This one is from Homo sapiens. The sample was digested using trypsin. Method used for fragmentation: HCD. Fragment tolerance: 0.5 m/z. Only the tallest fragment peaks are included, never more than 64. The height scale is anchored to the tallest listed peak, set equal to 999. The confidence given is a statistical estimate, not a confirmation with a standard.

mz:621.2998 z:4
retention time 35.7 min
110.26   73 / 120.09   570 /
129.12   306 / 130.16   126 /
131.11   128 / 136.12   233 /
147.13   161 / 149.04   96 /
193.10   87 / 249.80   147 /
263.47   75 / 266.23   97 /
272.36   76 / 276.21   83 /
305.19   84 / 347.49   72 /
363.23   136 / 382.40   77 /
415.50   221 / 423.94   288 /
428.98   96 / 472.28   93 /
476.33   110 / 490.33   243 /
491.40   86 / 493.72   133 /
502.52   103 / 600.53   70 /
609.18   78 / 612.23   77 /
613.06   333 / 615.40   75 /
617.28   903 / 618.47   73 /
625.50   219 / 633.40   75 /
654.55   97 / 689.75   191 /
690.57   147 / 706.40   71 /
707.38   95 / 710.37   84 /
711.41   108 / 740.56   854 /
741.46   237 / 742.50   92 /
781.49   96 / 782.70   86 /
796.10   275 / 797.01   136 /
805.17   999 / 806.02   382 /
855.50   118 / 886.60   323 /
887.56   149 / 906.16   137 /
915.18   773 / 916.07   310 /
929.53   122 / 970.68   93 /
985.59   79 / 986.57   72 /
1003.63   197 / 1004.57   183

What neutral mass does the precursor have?
Evaluating 4 × (m/z − 1.00728) gives 2481.170 Da.

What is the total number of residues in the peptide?
Residue count: 20.

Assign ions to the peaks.
y1 = 147.13; y2 = 276.21; y3 = 363.23; y4 = 476.33; y6 = 706.40; y10(2+) = 625.50; y11(2+) = 689.75; y12(2+) = 740.56; y13(2+) = 805.17; y14(2+) = 886.60; y15(2+) = 915.18; b2 = 266.23; b5 = 654.55; b6 = 711.41; b8 = 1003.63; b8(2+) = 502.52; y1-H2O = 129.12; b8-H2O = 985.59; F immonium = 120.09; Y immonium = 136.12

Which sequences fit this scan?
HKLFQGYETEEREETELSEK
Assignment confidence: 99%